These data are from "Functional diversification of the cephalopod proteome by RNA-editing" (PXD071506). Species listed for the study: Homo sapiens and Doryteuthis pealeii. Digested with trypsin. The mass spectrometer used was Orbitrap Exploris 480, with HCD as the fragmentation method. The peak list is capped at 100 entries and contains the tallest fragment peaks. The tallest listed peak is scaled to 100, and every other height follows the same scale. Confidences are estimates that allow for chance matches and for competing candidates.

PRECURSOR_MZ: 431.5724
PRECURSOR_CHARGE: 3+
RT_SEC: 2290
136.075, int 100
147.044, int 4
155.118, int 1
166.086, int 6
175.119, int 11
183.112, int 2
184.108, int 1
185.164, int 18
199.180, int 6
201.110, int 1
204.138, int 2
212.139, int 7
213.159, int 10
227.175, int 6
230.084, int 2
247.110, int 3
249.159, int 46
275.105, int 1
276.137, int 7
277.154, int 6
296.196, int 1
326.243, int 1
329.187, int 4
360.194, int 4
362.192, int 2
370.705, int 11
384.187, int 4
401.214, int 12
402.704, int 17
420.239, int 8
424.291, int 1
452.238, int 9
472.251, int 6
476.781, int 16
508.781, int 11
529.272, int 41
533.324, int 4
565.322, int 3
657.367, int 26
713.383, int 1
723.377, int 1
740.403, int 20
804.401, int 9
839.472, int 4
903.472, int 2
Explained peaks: 136.075 imm(Y); 175.119 y1; 185.164 int(LV-CO); 199.180 int(IL-CO); 201.110 y3++; 213.159 int(LV); 227.175 int(IL); 247.110 int(VM[Oxidation]); 249.159 a2; 276.137 int(M[Oxidation]K); 277.154 b2; 326.243 int(ILV); 329.187 y6++; 360.194 int(LVM[Oxidation]); 370.705 y7-CH4SO++; 384.187 y3-NH3; 401.214 y3; 402.704 y7++; 420.239 y8-CH4SO++; 452.238 y8++; 472.251 y4; 476.781 y9-CH4SO++; 508.781 y9++; 529.272 y5; 533.324 y10-CH4SO++; 565.322 y10++; 657.367 y6; 740.403 y7-CH4SO; 804.401 y7; 839.472 y8-CH4SO; 903.472 y8
Suggested sequence: YILVM[Oxidation]KGAPER
Probability correct: 0.90
Close rivals: YLLVM[Oxidation]KGAPER 0.05
Bond coverage: 9 of 10 | Precursor neutral mass: 1291.695 Da | Order not fixed by the main ion series: P9-E10